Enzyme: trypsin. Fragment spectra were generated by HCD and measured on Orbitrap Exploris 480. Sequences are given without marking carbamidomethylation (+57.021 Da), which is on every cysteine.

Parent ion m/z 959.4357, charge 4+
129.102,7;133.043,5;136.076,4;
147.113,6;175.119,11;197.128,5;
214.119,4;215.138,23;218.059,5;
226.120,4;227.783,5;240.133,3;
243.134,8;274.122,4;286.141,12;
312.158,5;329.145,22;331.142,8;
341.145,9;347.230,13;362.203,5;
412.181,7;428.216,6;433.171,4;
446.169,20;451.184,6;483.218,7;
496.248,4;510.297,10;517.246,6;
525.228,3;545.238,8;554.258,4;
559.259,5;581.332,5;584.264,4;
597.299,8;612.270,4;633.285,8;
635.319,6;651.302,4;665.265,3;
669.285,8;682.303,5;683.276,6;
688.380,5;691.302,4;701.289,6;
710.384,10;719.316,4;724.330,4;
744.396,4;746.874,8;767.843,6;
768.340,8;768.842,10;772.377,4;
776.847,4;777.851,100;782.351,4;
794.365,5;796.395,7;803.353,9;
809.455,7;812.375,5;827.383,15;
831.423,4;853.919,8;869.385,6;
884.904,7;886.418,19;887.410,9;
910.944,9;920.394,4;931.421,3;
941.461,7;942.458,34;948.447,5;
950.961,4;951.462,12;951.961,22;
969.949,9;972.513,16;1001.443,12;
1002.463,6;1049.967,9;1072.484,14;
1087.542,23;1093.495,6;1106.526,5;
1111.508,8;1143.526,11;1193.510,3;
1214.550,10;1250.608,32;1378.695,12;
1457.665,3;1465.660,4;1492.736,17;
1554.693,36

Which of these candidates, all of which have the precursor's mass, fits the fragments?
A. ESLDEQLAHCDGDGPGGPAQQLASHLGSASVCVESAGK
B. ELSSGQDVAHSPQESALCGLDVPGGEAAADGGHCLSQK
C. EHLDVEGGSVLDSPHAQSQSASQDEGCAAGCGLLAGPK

Option B: ELSSGQDVAHSPQESALCGLDVPGGEAAADGGHCLSQK. Matches among the b and y ions: 3 for A, 21 for B and 2 for C.

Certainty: secure
Fragment ions:
147.113  y(1)
362.203  y(3)
635.319  y(5)
772.377  y(6)
886.418  y(8)
1001.443  y(9)
1072.484  y(10)
1143.526  y(11)
1214.550  y(12)
1554.693  y(16)
777.851  y(16)++
827.383  y(17)++
884.904  y(18)++
969.949  y(20)++
1049.967  y(21)++
243.134  b(2)
887.410  b(9)
1111.508  b(11)
1465.660  b(14)
776.847  b(15)++
812.375  b(16)++
129.102  y(1)-H2O
768.842  y(16)-H2O++
312.158  b(3)-H2O
584.264  b(6)-H2O
1093.495  b(11)-H2O
724.330  b(14)-H2O++
767.843  b(15)-H2O++
768.340  b(15)-NH3++
803.353  b(16)-H2O++
215.138  a(2)
197.128  VP internal
214.119  AAA internal
218.059  CG internal
226.120  PQ internal
274.122  LC internal
286.141  DVA internal
329.145  GEAA internal
331.142  LCG internal
341.145  PGGE internal
412.181  PGGEA internal
446.169  CGLD internal
483.218  PGGEAA internal
133.043  C(cam) immonium